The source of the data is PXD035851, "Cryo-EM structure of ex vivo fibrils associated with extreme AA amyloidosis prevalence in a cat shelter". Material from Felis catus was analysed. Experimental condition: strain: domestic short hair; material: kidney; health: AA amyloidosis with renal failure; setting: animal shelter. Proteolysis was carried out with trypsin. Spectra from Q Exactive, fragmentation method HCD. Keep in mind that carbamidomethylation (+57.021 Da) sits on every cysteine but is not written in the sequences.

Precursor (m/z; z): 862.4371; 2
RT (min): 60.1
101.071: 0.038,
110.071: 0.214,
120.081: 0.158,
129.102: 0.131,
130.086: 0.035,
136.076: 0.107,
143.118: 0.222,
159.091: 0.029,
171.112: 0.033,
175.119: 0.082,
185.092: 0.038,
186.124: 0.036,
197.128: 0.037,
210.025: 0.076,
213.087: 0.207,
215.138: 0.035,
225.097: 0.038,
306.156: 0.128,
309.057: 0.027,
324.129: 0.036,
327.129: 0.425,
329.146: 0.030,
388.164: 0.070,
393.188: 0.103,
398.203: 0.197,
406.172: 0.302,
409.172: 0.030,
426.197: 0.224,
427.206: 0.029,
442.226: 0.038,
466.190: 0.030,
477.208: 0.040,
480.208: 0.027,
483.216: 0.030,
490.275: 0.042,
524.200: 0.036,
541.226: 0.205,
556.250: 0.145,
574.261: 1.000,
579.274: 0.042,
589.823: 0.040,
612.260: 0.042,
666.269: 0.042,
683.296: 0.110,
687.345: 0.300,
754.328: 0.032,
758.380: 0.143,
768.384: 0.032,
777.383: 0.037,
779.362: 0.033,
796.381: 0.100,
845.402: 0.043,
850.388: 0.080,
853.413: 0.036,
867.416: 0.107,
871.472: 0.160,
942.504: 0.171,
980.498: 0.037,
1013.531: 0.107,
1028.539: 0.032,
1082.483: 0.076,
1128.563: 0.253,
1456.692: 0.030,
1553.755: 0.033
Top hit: GIPDNVDAALALPAHSY (99%)
Chemical formula: C77H118N20O25
Mass error: +1.1 ppm
Intensity explained: 72%
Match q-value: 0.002
Protein: SMB domain-containing protein (VTN, A0ABI8A335)
Protein positions: 240-256
Organism: Felis catus
Precursor neutral mass: 1722.860 Da
Specificity: one end was not made by the enzyme
Residues the ladder does not order: G1-I2, D4-V6, H15-Y17
Fragment ions: 406.172 y3 | 477.208 y4 | 574.261 y5 | 687.345 y6 | 758.380 y7 | 871.472 y8 | 942.504 y9 | 1013.531 y10 | 1128.563 y11 | 1456.692 y14 | 1553.755 y15 | 777.383 y15++ | 171.112 b2 | 388.164 y3-H2O | 556.250 y5-H2O | 768.384 y15-H2O++ | 480.208 b5-NH3 | 579.274 b6-NH3 | 143.118 a2 | 185.092 int(PD-CO) | 213.087 int(PD) | 225.097 int(HS) | 306.156 int(PAH) | 327.129 int(PDN) | 329.146 int(DNV) | 393.188 int(PAHS) | 426.197 int(PDNV) | 541.226 int(PDNVD) | 612.260 int(PDNVDA) | 110.071 immonium H | 136.076 immonium Y